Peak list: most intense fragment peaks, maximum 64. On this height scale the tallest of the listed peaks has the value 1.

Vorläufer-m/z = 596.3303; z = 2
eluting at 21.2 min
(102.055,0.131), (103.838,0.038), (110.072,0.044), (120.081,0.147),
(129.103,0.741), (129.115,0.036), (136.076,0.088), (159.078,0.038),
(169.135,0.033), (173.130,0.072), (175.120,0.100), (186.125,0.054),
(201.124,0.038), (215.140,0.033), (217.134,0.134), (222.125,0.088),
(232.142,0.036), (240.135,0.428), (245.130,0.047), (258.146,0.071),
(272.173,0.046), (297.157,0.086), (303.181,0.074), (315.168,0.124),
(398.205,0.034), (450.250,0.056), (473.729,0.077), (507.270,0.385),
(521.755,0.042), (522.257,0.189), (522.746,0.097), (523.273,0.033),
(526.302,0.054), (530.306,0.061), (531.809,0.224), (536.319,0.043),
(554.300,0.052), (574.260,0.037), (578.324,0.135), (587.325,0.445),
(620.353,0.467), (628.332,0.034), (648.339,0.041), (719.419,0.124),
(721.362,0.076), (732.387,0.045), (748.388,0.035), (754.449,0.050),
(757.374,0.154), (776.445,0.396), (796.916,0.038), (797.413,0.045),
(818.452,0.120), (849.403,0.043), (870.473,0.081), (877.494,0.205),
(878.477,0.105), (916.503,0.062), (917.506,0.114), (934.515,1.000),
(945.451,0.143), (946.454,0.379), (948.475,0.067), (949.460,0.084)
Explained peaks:
| m/z | ion |
|---|---|
| 175.12 | y1 +R |
| 232.14 | y2 +G |
| 303.18 | y3 +A |
| 450.25 | y4 +F |
| 507.27 | y5 +G |
| 620.35 | y6 +L |
| 719.42 | y7 +V |
| 776.45 | y8 +G |
| 877.49 | y9 +T |
| 934.52 | y10 +G |
| 531.81 | y11++ +K |
| 258.15 | b2 +EK |
| 315.17 | b3 +G |
| 916.50 | y10-H2O |
| 240.14 | b2-H2O |
| 297.16 | b3-H2O |
| 398.21 | b4-H2O |
| 554.30 | b6-H2O |
| 102.06 | a1 |
| 587.33 | p-H2O++ |
| 159.08 | int. GT |
| 186.13 | int. KG |
| 120.08 | F immonium |
| 129.12 | R immonium |
Peptide: EKGTGVLGFAGR
P(correct): 0.99
Modified residues: none; Chemical formula: C52H86N16O16; Precursor mass error: +4.4 ppm; Explained intensity: 56%; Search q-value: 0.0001; Source protein: Ferredoxin (SAMN02745219_01618, A0A1M6G4D0); Position in protein: 163-174

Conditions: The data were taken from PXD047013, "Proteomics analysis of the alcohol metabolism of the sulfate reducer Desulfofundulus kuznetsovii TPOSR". The sample derives from Desulfofundulus sp. TPOSR. Digestion was done with trypsin. Instrument used: Orbitrap Exploris 480. Fragmentation used: HCD.